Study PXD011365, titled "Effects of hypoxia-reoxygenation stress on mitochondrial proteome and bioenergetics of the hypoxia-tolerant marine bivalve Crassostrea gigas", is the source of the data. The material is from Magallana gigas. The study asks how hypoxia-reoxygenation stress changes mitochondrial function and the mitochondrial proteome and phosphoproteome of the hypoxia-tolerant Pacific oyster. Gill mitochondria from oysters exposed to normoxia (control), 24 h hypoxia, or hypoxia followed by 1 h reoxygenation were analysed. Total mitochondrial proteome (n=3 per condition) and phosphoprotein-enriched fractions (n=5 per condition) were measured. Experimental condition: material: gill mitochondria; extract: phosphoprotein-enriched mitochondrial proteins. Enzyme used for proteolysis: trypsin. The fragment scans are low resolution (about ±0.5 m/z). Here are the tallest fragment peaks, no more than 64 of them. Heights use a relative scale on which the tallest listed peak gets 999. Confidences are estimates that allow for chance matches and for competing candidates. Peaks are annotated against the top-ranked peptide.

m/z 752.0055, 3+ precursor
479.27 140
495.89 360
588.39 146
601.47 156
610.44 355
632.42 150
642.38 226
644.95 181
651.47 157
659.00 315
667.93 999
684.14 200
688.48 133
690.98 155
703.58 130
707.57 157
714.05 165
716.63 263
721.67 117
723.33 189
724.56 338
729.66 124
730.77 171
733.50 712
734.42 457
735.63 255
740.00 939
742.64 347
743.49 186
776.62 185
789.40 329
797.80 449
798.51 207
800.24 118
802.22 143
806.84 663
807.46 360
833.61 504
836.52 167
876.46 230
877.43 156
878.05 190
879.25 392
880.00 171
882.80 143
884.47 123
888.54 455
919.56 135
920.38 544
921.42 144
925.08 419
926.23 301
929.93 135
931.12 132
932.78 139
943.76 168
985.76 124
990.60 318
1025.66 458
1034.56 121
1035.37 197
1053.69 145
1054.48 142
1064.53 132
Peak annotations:
667.93  y12++
733.50  y13++
806.84  y14++
920.38  b7
888.54  y15++
797.80  b13++
610.44  y11++
789.40  b6
876.46  y8
642.38  b5
1035.37  b8
877.43  y8 13C
921.42  b7 13C
479.27  b4
1034.56  y17++
Match: GEYEYFMDPFVNTETNIGK
Estimated probability: 0.90
Modifications: none | Monoisotopic mass: 2252.9936 Da | Mass error: +0.5 ppm | Intensity explained: 34% | Precursor neutral mass: 2252.995 Da